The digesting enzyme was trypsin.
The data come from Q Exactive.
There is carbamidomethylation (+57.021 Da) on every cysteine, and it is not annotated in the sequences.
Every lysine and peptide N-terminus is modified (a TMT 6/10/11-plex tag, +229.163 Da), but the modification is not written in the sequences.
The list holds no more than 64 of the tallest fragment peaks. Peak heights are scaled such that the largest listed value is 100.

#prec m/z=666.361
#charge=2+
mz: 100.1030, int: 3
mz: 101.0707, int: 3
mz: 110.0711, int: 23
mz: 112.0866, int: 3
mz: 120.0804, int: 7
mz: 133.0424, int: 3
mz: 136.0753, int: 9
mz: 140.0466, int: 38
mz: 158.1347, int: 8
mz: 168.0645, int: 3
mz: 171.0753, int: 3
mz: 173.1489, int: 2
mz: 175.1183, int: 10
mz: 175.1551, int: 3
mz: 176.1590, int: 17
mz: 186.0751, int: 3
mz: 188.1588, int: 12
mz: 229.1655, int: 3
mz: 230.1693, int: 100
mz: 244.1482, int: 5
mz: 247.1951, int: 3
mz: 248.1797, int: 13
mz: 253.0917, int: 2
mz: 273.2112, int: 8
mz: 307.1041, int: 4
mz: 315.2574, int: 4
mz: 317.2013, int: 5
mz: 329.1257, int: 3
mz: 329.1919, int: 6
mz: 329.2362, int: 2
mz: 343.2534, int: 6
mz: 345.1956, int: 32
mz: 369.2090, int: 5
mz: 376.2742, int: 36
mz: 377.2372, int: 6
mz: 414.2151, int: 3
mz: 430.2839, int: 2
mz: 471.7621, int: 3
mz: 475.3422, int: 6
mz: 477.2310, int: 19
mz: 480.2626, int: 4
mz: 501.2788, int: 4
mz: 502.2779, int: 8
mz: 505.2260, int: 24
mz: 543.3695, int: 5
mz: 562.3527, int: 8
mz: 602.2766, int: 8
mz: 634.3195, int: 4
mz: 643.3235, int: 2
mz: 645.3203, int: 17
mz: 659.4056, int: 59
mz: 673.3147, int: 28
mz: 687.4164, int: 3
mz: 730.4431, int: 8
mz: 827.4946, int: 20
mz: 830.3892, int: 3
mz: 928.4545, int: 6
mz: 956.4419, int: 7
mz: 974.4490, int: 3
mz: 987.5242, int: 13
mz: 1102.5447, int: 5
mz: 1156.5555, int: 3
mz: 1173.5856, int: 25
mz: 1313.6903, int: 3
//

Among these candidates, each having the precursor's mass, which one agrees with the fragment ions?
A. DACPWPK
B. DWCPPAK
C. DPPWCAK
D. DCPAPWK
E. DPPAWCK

Answer: D

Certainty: almost certain, 99%
Fragment assignments: 133.0424: immonium C(cam), 230.1693: cleaved tag, 317.2013: a1, 329.1257: internal-CPA, 345.1956: b1, 376.2742: y1, 477.2310: a2, 505.2260: b2, 562.3527: y2, 602.2766: b3, 645.3203: a4, 659.4056: y3, 673.3147: b4, 730.4431: y4, 827.4946: y5, 928.4545: a6, 956.4419: b6, 987.5242: y6